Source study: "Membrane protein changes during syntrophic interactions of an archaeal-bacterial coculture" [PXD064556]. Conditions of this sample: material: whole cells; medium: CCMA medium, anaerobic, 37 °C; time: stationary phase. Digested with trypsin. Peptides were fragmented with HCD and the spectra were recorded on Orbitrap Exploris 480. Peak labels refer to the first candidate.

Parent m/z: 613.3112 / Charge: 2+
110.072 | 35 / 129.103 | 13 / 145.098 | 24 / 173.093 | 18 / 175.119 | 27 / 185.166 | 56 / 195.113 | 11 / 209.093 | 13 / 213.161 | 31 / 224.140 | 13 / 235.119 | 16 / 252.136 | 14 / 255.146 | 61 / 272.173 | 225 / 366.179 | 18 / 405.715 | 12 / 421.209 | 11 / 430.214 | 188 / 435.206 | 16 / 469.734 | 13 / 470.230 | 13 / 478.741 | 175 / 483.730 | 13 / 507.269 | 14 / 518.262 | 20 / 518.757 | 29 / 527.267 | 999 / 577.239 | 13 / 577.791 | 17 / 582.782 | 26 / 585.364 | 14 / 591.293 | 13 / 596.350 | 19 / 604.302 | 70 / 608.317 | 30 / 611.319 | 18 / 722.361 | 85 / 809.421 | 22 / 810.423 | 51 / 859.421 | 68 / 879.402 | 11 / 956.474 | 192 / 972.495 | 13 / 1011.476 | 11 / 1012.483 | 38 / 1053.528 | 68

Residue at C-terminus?
It is arginine (R).

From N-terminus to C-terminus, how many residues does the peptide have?
A total of 11 residues.

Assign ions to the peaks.
175.119 y1, 507.269 y4, 608.317 y5, 722.361 y6, 859.421 y7, 430.214 y7(2+), 956.474 y8, 478.741 y8(2+), 1053.528 y9, 527.267 y9(2+), 577.791 y10(2+), 173.093 b2, 591.293 y5-17, 421.209 y7-18(2+), 469.734 y8-18(2+), 470.230 y8-17(2+), 518.262 y9-18(2+), 518.757 y9-17(2+), 252.136 b3-18, 145.098 a2, 604.302 prec-18(2+), 195.113 internal PP, 235.119 internal PH, 110.072 H immonium

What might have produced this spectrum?
ATPPHNTGFQR 0.99

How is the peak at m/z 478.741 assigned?
m/z 478.741 is due to y8(2+), that is, the last 8 residues (PHNTGFQR), charge 2+.

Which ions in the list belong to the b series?
b2.

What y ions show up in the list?
y1, y4, y5, y6, y7, y8, y9 and y10.

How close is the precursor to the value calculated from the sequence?
The computed m/z is 613.3073; the error is therefore +6.4 ppm.